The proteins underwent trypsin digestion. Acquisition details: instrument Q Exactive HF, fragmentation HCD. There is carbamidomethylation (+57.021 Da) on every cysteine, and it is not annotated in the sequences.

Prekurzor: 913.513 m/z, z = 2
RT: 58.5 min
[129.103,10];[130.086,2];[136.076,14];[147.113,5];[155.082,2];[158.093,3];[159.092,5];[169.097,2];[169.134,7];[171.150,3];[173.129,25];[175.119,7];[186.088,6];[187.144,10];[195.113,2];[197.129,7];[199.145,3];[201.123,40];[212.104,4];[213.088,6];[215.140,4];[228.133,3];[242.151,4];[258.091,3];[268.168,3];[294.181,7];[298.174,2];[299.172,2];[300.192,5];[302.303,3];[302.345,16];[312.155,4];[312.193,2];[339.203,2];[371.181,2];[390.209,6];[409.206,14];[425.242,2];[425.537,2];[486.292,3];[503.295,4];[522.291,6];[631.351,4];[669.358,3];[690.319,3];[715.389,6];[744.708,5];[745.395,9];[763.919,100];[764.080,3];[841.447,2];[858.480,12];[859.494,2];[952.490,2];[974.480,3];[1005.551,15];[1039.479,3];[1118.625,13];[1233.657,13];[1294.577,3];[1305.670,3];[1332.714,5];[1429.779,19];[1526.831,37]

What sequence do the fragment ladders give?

Since the precursor at m/z 913.513 has charge 2+, its neutral mass is 1825.011 Da.

y series from the C-terminal end, starting value H2O + H+ (19.018):
y1 175.119: +156.101 = R
y3 390.209: +215.090 = possibly N + T, or Q + S
y4 503.295: +113.086 = L/I
y5 631.351: +128.056 = Q
y6 745.395: +114.044 = N
y7 858.480: +113.085 = L/I
y8 1005.551: +147.071 = F
y9 1118.625: +113.074 = L/I
y10 1233.657: +115.032 = D
y11 1332.714: +99.057 = V
y12 1429.779: +97.065 = P
y13 1526.831: +97.052 = P
Intact peptide (MH+) less the final y ion: 299.19 = unidentified residues

b series, reading in from the N-terminus, initial value a proton (1.007):
b2 201.123: +200.116 = possibly L/I + S, or T + V
b3 300.192: +99.069 = V

Sequence with mass gaps: [200.116]VPPVDLFLNQL[215.090]R. Read L as L or I.

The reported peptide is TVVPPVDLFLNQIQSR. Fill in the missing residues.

Gap 200.116 -> TV (200.116)
Gap 215.090 -> QS (215.091)
Peptide mass: 1825.010 Da (calculated).

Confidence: 99%
Explained peaks:
- 158.093: y1-NH3
- 169.134: int(VP-CO)
- 171.150: int(VV-CO)
- 173.129: a2
- 175.119: y1
- 195.113: int(PP)
- 197.129: int(VP)
- 199.145: int(VV)
- 201.123: b2
- 228.133: int(LN)
- 242.151: int(QI)
- 294.181: int(VPP)
- 300.192: b3
- 312.155: int(PVD)
- 390.209: y3
- 409.206: int(PPVD)
- 425.242: int(PVDL)
- 503.295: y4
- 522.291: int(PPVDL)
- 631.351: y5
- 669.358: int(PPVDLF)
- 715.389: y12++
- 745.395: y6
- 763.919: y13++
- 841.447: y7-NH3
- 858.480: y7
- 1005.551: y8
- 1118.625: y9
- 1233.657: y10
- 1332.714: y11
- 1429.779: y12
- 1526.831: y13